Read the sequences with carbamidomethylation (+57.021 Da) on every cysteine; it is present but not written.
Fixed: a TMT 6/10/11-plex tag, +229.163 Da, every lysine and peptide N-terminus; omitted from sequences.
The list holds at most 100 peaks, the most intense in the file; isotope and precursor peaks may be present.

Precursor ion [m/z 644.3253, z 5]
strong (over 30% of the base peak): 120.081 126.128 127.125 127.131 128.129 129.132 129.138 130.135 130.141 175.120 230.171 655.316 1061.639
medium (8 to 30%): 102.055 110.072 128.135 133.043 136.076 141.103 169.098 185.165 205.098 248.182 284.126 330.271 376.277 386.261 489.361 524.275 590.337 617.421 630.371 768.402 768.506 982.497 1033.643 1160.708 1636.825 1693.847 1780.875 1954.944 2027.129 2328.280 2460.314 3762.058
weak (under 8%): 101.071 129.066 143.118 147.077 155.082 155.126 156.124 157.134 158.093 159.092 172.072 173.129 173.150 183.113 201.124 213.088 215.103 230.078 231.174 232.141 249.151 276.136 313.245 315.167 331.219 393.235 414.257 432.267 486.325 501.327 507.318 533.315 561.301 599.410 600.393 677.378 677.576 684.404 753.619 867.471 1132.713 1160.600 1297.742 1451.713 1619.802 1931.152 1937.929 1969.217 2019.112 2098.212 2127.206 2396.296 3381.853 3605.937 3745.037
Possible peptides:
1. YMMIVDPAISSSGPAGSYRPYDEGLRR 99%
Mods: only the fixed ones
Formula: C138[13C]4H222N37[15N]O43S2
Calculated monoisotopic mass: 3216.5899 Da
Precursor mass error: +0.1 ppm
Intensity explained: 54%
Backbone bonds with an ion: 14 of 26
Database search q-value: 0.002
From protein: Lysosomal alpha-glucosidase (GAA, P10253)
Protein positions: 438-464
Interpreted peaks:
- 102.055: imm E
- 126.128: reporter
- 127.125: reporter
- 127.131: reporter
- 128.129: reporter
- 128.135: reporter
- 129.132: reporter
- 129.138: reporter
- 130.135: reporter
- 130.141: reporter
- 136.076: imm Y
- 158.093: y1-NH3
- 175.120: y1
- 230.171: intact tag
- 231.174: intact tag M+1
- 284.126: int DPA
- 331.219: y2
- 393.235: b1
- 501.327: y4
- 524.275: b2
- 630.371: y5
- 655.316: b3
- 768.402: b4
- 867.471: b5
- 982.497: b6
- 1451.713: y12-NH3
- 1619.802: y14-NH3
- 1636.825: y14
- 1693.847: y15
- 1780.875: y16
- 1937.929: y18-NH3
- 1954.944: y18

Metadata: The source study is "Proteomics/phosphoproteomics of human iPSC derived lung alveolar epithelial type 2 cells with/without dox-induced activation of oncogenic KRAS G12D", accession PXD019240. The analysed material came from Homo sapiens. Sample conditions: strain: iPSC line with NKX2-1 GFP and SFTPC tdTomato reporters; material: iPSC-derived alveolar epithelial type 2 cells; genotype: doxycycline-inducible KRAS G12D in AAVS1; extract: whole proteome; tmt mix: doxycycline vs vehicle. Digestion was done with trypsin. The mass spectrometer was Q Exactive HF-X. Fragment peaks have been charge-reduced to 1+ wherever their charge could be determined.